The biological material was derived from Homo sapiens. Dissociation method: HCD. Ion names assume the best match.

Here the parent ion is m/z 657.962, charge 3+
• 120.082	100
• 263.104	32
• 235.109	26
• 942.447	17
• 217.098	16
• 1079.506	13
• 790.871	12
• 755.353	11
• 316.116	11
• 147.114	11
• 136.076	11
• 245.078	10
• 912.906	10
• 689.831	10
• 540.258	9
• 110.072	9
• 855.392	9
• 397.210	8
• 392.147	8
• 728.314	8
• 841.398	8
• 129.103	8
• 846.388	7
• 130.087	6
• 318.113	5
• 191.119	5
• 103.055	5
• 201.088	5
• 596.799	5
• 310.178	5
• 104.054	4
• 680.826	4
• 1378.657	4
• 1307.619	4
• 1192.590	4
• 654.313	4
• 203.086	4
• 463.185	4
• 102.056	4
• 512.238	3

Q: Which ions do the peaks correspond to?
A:
* 147.114 = y1+
* 310.178 = y2+
* 397.210 = y3+
* 512.238 = y4+
* 728.314 = y6+
* 841.398 = y7+
* 942.447 = y8+
* 1079.506 = y9+
* 540.258 = y9++
* 1192.590 = y10+
* 596.799 = y10++
* 1307.619 = y11+
* 654.313 = y11++
* 1378.657 = y12+
* 689.831 = y12++
* 755.353 = y13++
* 790.871 = y14++
* 855.392 = y15++
* 912.906 = y16++
* 263.104 = b2+
* 392.147 = b3+
* 463.185 = b4+
* 129.103 = y1-H2O+
* 130.087 = y1-NH3+
* 680.826 = y12-H2O++
* 846.388 = y15-H2O++
* 235.109 = a2+
* 201.088 = internal EA
* 203.086 = internal AM
* 245.078 = internal DE
* 316.116 = internal DEA
* 318.113 = internal MAD
* 102.056 = imm E
* 104.054 = imm M
* 110.072 = imm H
* 120.082 = imm F
* 136.076 = imm Y

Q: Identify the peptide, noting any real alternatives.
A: FDEAMADLHTLSEDSYK, 99%

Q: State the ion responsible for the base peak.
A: The peak at m/z 120.082 is imm F: the immonium ion of phenylalanine.

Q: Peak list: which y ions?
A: y1, y2, y3, y4, y6, y7, y8, y9, y10, y11, y12, y13, y14, y15 and y16.

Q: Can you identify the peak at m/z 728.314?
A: The signal at m/z 728.314 is annotated y6+: the last 6 residues (SEDSYK), charge 1+.